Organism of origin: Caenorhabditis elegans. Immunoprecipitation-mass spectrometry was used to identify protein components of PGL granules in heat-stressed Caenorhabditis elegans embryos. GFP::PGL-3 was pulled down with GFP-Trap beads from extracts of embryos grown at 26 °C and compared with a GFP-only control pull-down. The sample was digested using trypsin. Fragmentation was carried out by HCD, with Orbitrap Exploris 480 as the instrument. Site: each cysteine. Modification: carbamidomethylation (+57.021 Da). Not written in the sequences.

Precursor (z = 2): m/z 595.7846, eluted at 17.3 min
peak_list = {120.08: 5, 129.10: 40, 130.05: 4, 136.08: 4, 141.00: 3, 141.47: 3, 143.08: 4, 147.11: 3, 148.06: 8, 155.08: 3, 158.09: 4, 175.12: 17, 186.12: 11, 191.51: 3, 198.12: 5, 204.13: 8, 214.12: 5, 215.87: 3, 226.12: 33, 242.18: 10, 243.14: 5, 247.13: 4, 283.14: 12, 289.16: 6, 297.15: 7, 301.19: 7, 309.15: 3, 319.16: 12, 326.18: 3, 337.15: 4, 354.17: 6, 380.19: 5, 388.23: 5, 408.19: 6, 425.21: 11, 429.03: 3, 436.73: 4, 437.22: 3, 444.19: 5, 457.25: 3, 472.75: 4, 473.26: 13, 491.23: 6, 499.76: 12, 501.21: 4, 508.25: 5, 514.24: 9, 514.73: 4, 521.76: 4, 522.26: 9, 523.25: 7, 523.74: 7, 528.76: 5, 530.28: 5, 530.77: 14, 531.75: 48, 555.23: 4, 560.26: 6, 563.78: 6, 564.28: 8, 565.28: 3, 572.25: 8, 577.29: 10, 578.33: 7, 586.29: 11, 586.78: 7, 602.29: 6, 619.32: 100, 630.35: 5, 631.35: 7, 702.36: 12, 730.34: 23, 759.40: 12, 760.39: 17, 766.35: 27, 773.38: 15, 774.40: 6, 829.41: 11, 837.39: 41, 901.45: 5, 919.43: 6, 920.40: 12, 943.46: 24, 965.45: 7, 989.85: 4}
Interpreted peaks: 175.12 is y1+ +R; 522.26 is y4+ +PSY; 619.32 is y5+ +P; 837.39 is y7+ +AM[Oxidation]; 965.45 is y8+ +Q; 531.75 is y9++ +P; 560.26 is y10++ +G; 226.12 is b3+ +AGP; 354.17 is b4+ +Q; 425.21 is b5+ +A; 572.25 is b6+ +M[Oxidation]; 766.35 is b8+ +PP; 158.09 is y1-NH3+; 602.29 is y5-NH3+; 702.36 is y6-CH4SO+; 901.45 is y8-CH4SO+; 499.76 is y9-CH4SO++; 337.15 is b4-NH3+; 408.19 is b5-NH3+; 508.25 is b6-CH4SO+; 555.23 is b6-NH3+; 198.12 is a3+; 326.18 is a4+; 563.78 is precursor-CH4SO++; 586.78 is precursor-H2O++; 283.14 is internal GPQ; 297.15 is internal PQA; 444.19 is internal PQAM[Oxidation]; 136.08 is Y immonium; 564.28 is precursor-CH4SO++ M+1
Proposed peptide: AGPQAM[Oxidation]PPSYR
Confidence: 0.99
Close rivals: none in contention
PTMs: oxidation on M6; Share of listed intensity explained: 50%; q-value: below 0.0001; Protein match: RRM domain-containing protein (hrpf-2, Q8MXR2); Location: 446-456; Residues whose order the peaks leave open: S9-Y10